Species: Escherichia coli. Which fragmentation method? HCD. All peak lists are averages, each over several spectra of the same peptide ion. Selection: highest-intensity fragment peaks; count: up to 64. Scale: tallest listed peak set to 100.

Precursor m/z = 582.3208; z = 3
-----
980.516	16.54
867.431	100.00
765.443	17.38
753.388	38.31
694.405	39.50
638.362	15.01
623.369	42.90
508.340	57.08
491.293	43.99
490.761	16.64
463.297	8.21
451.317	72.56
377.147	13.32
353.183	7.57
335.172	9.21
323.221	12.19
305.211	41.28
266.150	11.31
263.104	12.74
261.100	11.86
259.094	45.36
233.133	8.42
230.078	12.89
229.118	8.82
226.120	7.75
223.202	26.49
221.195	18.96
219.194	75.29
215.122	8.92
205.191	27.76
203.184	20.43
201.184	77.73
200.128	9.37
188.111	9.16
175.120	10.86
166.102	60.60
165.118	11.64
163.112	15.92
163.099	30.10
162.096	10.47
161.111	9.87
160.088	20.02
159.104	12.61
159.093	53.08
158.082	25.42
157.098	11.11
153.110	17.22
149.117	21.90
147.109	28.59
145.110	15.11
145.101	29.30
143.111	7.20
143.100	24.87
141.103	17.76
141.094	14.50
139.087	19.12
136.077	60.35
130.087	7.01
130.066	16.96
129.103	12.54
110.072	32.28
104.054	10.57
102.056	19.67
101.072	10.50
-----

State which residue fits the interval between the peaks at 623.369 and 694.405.
Measured gap 71.036 versus residue mass 71.037: a match to alanine (A).

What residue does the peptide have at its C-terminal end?
Residue: lysine (K).

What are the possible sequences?
[iTRAQ8plex]-WFDNLAAN[Deamidated]GK[iTRAQ8plex] (prob. 0.99)

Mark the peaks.
867.431,b4
451.317,y1
508.340,y2
159.093,imm W
491.293,b1
623.369,y3
305.211,intact tag
694.405,y4
753.388,b3
765.443,y5
980.516,b5
638.362,b2
377.147,int FDN
463.297,a1